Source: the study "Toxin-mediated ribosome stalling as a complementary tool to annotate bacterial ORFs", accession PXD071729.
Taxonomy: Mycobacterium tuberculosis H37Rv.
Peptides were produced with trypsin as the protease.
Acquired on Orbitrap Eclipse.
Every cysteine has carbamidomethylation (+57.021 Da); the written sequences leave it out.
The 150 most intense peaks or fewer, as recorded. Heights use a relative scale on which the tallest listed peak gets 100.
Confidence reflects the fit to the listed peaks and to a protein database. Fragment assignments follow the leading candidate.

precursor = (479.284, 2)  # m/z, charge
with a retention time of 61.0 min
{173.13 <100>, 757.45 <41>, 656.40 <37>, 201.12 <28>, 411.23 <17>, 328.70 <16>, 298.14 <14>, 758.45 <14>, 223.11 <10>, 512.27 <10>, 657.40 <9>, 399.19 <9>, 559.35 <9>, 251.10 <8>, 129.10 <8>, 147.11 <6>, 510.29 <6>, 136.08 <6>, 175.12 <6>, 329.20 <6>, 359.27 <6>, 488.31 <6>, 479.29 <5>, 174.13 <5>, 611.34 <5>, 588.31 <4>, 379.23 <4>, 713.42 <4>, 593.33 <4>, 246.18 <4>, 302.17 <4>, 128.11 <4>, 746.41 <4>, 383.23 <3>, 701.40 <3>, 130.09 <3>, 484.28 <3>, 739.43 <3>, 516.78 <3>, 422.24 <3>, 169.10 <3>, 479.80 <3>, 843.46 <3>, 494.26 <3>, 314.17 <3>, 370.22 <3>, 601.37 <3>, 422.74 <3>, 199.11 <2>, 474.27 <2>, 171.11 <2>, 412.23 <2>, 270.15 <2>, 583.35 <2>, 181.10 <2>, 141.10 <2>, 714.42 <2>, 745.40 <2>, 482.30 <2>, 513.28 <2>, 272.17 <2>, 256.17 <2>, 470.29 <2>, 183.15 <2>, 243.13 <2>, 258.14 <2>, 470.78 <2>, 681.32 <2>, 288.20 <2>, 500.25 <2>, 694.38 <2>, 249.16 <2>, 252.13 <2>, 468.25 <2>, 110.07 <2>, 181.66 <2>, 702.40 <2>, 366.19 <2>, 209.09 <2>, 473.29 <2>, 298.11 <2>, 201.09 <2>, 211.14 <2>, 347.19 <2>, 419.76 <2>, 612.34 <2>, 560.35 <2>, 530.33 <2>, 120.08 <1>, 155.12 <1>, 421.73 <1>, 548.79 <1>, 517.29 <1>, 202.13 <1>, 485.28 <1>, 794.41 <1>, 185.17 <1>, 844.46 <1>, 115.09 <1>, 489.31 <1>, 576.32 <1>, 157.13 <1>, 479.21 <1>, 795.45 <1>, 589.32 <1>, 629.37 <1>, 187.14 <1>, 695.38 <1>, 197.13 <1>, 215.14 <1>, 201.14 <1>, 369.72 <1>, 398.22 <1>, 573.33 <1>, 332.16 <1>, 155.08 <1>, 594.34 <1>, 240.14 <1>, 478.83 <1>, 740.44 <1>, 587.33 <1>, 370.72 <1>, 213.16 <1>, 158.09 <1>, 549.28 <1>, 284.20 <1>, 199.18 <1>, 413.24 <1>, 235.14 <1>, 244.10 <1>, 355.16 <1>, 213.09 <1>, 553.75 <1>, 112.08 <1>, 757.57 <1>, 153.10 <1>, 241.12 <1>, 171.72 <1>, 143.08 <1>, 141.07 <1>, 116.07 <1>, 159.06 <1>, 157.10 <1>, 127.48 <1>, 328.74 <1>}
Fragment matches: 147.11 = y1 +K, 246.18 = y2 +V, 359.27 = y3 +L, 488.31 = y4 +E, 559.35 = y5 +A, 656.40 = y6 +P, 328.70 = y6++, 757.45 = y7 +T, 379.23 = y7++, 201.12 = b2 +TV, 302.17 = b3 +T, 129.10 = y1-H2O, 130.09 = y1-NH3, 739.43 = y7-H2O, 370.22 = y7-H2O++, 419.76 = y8-H2O++, 694.38 = b7-H2O, 173.13 = a2, 141.10 = PA-CO internal, 169.10 = PA internal, 171.11 = TP-CO internal, 181.10 = TP-H2O internal, 185.17 = LV-CO internal, 199.11 = TP internal, 201.09 = AE internal, 213.16 = LV internal, 215.14 = EL-CO internal, 243.13 = EL internal, 252.13 = TPA-H2O internal, 270.15 = TPA internal, 298.14 = PAE internal, 314.17 = AEL internal, 399.19 = TPAE internal, 411.23 = PAEL internal, 413.24 = AELV internal, 510.29 = PAELV internal, 174.13 = a2 isotope, 202.13 = b2 isotope, 329.20 = y6++ isotope, 370.72 = y7-H2O++ isotope, 412.23 = PAEL internal isotope, 489.31 = y4 isotope, 560.35 = y5 isotope, 657.40 = y6 isotope, 695.38 = b7-H2O isotope, 740.44 = y7-H2O isotope, 758.45 = y7 isotope
Best match: TVTPAELVK
How sure: confident, 99%
Other contenders: n/a
Theoretical neutral mass: 956.5542 Da
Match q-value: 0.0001
Source protein: Uncharacterized oxidoreductase Rv0769 (Rv0769, P9WGQ9)
Position in protein: 193-201
Protein's organism: Mycobacterium tuberculosis
Residues whose order the peaks leave open: T1-V2